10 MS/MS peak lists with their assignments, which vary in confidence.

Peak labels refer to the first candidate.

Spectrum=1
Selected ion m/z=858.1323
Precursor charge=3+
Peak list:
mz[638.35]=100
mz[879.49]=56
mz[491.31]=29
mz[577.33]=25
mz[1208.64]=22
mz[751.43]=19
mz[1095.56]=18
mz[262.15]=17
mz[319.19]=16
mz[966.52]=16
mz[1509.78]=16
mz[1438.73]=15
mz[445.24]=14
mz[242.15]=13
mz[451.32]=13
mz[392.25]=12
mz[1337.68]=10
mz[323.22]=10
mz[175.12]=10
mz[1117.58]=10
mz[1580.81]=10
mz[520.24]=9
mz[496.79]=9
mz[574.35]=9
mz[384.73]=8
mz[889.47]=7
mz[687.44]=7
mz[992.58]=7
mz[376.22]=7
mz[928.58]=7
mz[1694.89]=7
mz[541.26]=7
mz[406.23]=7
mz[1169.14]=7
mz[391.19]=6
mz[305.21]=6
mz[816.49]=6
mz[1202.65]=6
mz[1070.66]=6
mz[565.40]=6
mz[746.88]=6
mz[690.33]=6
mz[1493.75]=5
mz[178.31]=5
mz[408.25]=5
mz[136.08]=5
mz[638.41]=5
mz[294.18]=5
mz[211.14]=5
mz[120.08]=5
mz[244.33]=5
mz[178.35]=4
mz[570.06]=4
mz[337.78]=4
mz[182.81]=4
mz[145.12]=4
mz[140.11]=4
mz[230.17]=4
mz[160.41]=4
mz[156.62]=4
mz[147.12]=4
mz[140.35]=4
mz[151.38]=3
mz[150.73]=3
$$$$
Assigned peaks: nothing assigned
Proposed peptide: no peptide assigned

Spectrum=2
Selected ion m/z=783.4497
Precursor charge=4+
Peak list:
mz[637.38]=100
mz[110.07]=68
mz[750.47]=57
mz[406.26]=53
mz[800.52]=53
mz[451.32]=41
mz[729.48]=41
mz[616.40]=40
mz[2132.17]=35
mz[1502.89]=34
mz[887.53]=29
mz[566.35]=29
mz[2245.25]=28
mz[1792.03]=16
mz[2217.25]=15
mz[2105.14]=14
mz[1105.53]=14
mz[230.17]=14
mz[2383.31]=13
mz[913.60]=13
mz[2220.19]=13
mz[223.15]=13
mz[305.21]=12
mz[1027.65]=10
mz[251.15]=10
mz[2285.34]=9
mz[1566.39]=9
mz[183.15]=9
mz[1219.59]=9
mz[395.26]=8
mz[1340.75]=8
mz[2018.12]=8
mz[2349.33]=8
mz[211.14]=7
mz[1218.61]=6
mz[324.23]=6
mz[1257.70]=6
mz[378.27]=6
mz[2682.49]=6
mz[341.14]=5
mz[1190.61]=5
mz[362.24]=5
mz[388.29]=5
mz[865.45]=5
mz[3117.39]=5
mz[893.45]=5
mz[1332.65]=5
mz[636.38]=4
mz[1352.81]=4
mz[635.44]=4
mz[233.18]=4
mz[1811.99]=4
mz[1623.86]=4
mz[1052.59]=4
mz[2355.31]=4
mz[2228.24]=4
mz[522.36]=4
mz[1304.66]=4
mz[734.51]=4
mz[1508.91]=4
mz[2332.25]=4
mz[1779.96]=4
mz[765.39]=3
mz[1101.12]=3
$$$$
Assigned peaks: nothing assigned
Proposed peptide: not identified

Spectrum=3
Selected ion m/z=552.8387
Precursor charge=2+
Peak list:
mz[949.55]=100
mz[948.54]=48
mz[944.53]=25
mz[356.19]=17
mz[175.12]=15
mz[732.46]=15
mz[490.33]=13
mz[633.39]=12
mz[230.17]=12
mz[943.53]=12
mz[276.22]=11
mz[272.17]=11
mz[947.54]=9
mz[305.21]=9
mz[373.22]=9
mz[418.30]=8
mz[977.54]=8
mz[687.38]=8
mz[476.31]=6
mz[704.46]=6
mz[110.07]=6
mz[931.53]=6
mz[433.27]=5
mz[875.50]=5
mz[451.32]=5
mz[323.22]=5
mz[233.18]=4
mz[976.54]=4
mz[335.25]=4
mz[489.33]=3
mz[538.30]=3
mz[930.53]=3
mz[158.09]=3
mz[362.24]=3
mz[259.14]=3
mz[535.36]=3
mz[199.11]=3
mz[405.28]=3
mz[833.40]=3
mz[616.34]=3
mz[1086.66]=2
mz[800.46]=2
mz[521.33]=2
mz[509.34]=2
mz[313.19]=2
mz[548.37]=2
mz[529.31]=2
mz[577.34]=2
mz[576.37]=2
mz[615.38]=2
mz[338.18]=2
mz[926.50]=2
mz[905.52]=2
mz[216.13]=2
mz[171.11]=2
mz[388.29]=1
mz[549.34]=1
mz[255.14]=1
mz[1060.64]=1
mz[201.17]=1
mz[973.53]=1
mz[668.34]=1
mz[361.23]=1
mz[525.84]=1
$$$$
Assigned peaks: nothing assigned
Proposed peptide: unidentified

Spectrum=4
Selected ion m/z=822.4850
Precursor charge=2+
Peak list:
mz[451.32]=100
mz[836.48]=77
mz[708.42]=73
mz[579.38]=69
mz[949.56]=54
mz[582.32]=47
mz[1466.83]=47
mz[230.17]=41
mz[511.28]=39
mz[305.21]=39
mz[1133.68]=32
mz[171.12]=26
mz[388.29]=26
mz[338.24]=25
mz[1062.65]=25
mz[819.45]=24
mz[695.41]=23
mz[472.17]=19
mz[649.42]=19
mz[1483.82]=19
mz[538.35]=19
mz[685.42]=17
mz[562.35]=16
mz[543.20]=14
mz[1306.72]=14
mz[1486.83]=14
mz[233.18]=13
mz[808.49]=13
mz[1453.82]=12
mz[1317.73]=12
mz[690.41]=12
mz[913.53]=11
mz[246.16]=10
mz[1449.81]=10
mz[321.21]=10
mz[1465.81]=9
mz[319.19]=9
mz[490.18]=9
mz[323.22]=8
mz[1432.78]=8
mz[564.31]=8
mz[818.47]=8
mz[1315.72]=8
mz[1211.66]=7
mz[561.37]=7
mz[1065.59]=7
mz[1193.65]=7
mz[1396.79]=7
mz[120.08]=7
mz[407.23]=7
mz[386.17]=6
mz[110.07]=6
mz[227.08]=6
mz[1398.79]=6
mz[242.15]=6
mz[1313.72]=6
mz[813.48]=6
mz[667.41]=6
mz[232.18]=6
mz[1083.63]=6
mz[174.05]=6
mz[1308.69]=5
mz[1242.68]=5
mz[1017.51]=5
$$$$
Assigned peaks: nothing assigned
Proposed peptide: unassigned

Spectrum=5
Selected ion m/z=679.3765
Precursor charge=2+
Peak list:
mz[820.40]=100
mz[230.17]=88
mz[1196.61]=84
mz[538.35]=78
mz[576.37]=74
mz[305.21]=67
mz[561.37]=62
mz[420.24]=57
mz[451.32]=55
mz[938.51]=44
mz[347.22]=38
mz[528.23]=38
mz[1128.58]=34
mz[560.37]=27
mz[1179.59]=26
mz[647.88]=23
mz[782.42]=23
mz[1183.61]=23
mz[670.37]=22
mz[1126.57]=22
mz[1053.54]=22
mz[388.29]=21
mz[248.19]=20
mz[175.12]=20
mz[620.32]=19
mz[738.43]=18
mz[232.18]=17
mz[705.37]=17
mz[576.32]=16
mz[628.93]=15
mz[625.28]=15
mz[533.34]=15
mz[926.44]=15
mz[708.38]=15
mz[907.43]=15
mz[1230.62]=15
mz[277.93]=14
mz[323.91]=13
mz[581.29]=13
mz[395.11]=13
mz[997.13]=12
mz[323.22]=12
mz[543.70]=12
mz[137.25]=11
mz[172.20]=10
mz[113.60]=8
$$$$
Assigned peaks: nothing assigned
Proposed peptide: not identified

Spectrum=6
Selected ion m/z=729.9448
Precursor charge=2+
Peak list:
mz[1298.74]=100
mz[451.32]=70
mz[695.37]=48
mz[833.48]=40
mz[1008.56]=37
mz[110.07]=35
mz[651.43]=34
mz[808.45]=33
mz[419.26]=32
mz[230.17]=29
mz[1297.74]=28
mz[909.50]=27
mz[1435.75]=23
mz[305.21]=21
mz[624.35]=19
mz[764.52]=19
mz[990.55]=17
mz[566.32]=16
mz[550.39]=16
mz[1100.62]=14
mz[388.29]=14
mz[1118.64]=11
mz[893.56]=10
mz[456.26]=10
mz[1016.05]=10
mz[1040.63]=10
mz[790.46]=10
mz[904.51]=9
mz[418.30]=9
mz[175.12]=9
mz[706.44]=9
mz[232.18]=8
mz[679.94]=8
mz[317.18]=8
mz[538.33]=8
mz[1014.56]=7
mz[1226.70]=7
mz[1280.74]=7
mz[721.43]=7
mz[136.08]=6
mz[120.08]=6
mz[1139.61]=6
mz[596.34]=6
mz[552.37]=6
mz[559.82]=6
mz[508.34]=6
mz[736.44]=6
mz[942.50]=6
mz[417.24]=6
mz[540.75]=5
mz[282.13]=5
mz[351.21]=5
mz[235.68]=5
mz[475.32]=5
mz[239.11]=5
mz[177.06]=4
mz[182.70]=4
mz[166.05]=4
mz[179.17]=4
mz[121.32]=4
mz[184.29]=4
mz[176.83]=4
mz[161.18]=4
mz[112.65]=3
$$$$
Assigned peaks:
ion	m/z
y1 +K[+304.2071]	451.32
y2 +V	550.39
y3 +T	651.43
y4 +I	764.52
y5 +E	893.56
y6 +F	1040.63
b1 +[+304.2071]-N	419.26
b2 +F	566.32
b3 +E	695.37
b4 +I	808.45
b5 +T	909.50
b6 +V	1008.56
b6-H2O	990.55
a2	538.33
p-NH3^2	721.43
imm(F)	120.08
cleaved tag	305.21
Proposed peptide: [+304.2071]-NFEITVK[+304.2071]
Reliability: probable, 90%

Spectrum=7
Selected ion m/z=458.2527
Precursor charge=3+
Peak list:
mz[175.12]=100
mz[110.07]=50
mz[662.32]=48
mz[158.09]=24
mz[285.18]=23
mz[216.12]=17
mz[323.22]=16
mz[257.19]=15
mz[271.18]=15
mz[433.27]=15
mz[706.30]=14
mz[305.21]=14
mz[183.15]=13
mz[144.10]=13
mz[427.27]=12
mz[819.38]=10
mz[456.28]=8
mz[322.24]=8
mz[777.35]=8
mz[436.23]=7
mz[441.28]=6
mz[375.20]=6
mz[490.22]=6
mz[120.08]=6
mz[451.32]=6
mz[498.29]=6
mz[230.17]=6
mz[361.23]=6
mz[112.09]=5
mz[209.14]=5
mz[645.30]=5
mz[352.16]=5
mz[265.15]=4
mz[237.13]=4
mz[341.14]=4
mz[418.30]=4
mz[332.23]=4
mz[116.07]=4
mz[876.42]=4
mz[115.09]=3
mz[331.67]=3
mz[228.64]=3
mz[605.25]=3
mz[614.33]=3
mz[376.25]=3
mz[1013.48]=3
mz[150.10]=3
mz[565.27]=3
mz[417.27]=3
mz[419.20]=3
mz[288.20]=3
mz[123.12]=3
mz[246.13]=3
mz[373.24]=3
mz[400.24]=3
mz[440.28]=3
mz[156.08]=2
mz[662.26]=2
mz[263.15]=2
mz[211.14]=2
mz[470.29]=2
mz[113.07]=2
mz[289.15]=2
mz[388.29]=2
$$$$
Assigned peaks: nothing assigned
Proposed peptide: unassigned

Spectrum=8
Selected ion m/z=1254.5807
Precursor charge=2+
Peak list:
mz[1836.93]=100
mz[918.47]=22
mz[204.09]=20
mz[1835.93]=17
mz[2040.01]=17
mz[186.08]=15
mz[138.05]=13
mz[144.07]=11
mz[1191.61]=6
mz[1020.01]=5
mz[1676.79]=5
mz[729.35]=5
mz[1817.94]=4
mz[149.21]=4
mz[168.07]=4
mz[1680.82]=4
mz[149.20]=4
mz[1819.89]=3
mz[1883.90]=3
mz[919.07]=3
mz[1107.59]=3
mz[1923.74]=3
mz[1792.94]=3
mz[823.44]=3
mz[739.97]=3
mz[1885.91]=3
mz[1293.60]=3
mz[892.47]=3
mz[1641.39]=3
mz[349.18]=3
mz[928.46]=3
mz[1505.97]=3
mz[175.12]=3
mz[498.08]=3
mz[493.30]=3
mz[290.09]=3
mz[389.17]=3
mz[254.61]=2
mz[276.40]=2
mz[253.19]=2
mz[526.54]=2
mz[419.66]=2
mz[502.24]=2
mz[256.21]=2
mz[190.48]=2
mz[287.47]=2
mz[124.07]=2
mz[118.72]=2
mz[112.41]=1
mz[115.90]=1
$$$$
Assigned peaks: nothing assigned
Proposed peptide: unidentified

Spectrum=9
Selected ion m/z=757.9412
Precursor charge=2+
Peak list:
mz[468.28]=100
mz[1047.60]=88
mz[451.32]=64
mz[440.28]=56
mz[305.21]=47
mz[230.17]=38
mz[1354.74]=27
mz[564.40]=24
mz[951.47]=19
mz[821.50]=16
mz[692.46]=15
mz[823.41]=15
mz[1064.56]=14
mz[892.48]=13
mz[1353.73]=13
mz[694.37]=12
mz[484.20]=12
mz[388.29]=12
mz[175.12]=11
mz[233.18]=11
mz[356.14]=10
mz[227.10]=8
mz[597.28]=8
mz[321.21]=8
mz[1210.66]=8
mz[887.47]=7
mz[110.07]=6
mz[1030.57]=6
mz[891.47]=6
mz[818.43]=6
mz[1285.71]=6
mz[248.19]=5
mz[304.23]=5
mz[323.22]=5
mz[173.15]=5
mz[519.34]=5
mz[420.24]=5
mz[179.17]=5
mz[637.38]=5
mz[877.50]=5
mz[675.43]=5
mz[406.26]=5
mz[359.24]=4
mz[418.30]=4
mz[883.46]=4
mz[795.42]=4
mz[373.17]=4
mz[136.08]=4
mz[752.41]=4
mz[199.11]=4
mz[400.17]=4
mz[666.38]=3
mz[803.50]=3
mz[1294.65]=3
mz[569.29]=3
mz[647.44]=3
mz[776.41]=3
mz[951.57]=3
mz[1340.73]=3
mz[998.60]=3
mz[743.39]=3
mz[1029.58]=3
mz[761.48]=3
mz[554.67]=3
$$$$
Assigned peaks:
ion	m/z
y1 +K[+304.2071]	451.32
y2 +L	564.40
y3 +Q	692.46
y4 +E	821.50
y6 +PE	1047.60
b1 +[+304.2071]-Y	468.28
b3 +PE	694.37
b4 +E	823.41
b5 +Q	951.47
b6 +L	1064.56
y3-NH3	675.43
y4-H2O	803.50
y6-H2O	1029.58
y6-NH3	1030.57
a1	440.28
a3	666.38
a4	795.42
internal PE-CO	199.11
internal PE	227.10
internal PEE	356.14
internal PEEQ	484.20
internal PEEQL	597.28
imm(Y)	136.08
cleaved tag	305.21
Proposed peptide: [+304.2071]-YPEEQLK[+304.2071]
Reliability: likely, 80%

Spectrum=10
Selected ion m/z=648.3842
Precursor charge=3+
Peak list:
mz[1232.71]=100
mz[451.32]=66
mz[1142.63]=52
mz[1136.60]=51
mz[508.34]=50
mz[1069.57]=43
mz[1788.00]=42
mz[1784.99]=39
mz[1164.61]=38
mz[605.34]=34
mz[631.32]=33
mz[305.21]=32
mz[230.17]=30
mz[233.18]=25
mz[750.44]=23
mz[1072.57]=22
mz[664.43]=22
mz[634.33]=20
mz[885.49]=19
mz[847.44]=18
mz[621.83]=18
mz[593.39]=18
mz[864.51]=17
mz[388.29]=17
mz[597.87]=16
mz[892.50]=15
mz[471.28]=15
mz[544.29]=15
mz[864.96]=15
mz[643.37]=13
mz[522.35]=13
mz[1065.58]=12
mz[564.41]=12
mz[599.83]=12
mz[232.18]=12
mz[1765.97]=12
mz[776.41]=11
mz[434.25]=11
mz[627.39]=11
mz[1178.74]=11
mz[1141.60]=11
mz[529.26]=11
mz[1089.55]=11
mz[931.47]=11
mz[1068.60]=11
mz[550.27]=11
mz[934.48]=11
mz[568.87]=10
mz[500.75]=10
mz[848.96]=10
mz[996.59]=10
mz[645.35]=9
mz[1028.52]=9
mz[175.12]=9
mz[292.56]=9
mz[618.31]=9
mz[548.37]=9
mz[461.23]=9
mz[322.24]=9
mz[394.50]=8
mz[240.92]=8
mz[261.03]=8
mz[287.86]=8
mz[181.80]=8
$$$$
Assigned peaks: nothing assigned
Proposed peptide: no reliable match

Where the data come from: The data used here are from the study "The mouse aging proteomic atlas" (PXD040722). The specimen is from Mus musculus. The proteins had been digested by trypsin. Measured on Orbitrap Fusion Lumos.